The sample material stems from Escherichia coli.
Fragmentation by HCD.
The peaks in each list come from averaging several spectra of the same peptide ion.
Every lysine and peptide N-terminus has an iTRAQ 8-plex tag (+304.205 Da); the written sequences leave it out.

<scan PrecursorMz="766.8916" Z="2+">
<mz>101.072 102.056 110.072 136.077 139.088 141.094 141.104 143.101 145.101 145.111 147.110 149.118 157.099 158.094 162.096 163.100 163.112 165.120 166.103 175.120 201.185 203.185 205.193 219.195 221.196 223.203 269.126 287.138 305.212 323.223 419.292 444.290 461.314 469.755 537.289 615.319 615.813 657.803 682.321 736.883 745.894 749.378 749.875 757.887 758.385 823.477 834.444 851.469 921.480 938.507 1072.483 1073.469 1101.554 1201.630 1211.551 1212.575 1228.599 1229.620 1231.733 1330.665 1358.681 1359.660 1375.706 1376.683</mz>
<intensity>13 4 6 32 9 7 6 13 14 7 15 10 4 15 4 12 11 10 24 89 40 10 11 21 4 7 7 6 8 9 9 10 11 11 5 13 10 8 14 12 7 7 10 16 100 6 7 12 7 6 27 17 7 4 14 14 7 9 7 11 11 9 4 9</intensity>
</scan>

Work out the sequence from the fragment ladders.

The precursor is at m/z 766.8916, its charge is 2+, and its neutral mass is 1531.769 Da.

y series, C-terminal end first, starting from the mass of water plus a proton (19.018):
y1 175.120: +156.102 = R
y(n) 682.321: +507.201 = an unresolved gap
y(n) 1072.483: +390.162 = an unresolved gap
Difference between MH+ and the last y ion: 460.29 = R with the terminal +304.21

b ions: N-terminus first, starting mass one proton (1.007):
b1 461.314: +460.307 = R with the terminal +304.21
b(n) 851.469: +390.155 = an unresolved gap
b(n) 938.507: +87.038 = S
b(n) 1101.554: +163.047 = Y
b(n) 1229.620: +128.066 = Q
b(n) 1358.681: +129.061 = E
The last b ion falls 156.08 short of MH+ minus water, which corresponds to R

So far the sequence reads R<gap 390.155>SYQER, with masses in place of the unread parts.

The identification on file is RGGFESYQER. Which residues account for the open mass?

390.155: GGFE, 390.154 by calculation
Total: 1531.769 Da calculated, 1531.769 Da from the precursor.

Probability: 0.99
Fragment matches:
* 175.12 = y1
* 682.32 = y5
* 1072.48 = y9
* 461.31 = b1
* 851.47 = b5
* 938.51 = b6
* 469.76 = b6²⁺
* 1101.55 = b7
* 1229.62 = b8
* 615.32 = b8²⁺
* 1358.68 = b9
* 158.09 = y1-NH3
* 287.14 = y2-NH3
* 834.44 = b5-NH3
* 921.48 = b6-NH3
* 1212.58 = b8-NH3
* 823.48 = a5
* 1201.63 = a8
* 1330.67 = a9
* 757.89 = precursor-H2O²⁺
* 758.39 = precursor-NH3²⁺
* 101.07 = immonium Q
* 102.06 = immonium E
* 136.08 = immonium Y
* 305.21 = intact tag
* 615.81 = b8²⁺+i
* 1073.47 = y9+i